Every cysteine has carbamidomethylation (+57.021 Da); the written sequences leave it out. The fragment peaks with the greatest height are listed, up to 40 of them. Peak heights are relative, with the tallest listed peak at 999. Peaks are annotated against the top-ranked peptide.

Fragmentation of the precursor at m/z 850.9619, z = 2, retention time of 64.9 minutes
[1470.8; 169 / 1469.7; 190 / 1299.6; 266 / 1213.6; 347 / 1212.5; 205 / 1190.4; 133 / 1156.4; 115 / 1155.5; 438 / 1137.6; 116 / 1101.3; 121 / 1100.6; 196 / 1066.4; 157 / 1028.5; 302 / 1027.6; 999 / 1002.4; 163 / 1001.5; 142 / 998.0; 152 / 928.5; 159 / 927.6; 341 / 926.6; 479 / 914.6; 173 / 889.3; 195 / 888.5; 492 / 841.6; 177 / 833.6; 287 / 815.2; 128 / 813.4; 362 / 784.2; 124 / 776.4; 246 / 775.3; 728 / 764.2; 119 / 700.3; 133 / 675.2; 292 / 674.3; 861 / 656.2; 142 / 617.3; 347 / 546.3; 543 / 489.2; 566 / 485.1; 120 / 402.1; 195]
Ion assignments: 402.1: y4+, 489.2: y5+, 546.3: y6+, 617.3: y7+, 656.2: y8-H2O+, 674.3: y8+, 675.2: y8+ 13C, 700.3: b7+, 775.3: y9+, 776.4: y9+ 13C, 813.4: b8+, 888.5: y10+, 926.6: b9+, 927.6: b9+ 13C, 1001.5: y11+, 1027.6: b10+, 1028.5: b10+ 13C, 1066.4: b11-H2O+, 1100.6: y12+, 1137.6: b12-H2O+, 1155.5: b12+, 1156.4: b12+ 13C, 1212.5: b13+, 1213.6: y13+, 1299.6: b14+, 1469.7: b16+, 1470.8: b16+ 13C
Sequences that fit:
- DVSGEIVLITGAGSGLGR	confident, 99%
PTMs: none | Calculated mass: 1699.9105 Da | Error: -0.7 ppm | Intensity explained: 82% | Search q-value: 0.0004 | Source protein: Short-chain dehydrogenase/reductase family 16C member 6 (Sdr16c6, Q05A13) | Position in protein: 33-50 | Neutral mass: 1699.909 Da | Order not shown by the fragments: D1-E5, G15-L16, G17-R18

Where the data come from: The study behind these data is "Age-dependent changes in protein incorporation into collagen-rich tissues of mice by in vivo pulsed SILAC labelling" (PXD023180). Species of origin: Mus musculus. Recorded for this sample: treatment: pulsed SILAC heavy lysine diet. The digestion used trypsin. Acquired with CID fragmentation. Low-resolution MS/MS; allow 0.5 m/z on fragment masses.